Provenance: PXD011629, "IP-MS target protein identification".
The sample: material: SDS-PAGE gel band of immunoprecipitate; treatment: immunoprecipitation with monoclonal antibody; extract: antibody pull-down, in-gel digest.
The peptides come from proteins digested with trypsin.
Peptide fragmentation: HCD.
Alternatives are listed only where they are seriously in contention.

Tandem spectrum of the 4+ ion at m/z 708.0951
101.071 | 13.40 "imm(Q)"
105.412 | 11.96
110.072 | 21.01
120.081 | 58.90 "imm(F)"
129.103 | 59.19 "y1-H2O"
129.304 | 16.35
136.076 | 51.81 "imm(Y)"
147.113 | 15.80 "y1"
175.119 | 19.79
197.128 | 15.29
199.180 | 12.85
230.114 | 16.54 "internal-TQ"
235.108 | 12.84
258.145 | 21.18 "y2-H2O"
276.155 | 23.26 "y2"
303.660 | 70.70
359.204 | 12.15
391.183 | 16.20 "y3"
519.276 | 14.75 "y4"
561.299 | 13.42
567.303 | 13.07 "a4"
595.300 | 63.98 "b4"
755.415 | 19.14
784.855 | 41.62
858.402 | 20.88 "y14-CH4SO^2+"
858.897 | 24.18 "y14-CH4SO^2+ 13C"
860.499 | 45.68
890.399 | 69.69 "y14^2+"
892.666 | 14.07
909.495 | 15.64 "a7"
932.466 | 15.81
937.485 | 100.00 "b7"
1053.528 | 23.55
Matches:
1. RYFQLTQLPDNSYIM[Oxidation]NFYKDEK	0.90
Modified residues: oxidation on M15
Calculated monoisotopic mass: 2828.3480 Da
Matched intensity: 62%
Bond coverage: 7 of 21
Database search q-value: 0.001
From protein: Dedicator of cytokinesis protein 10 (DOCK10, Q96BY6)
Organism: Homo sapiens
Residues the ladder does not order: R1-Q4, L5-Q7, P9-Y18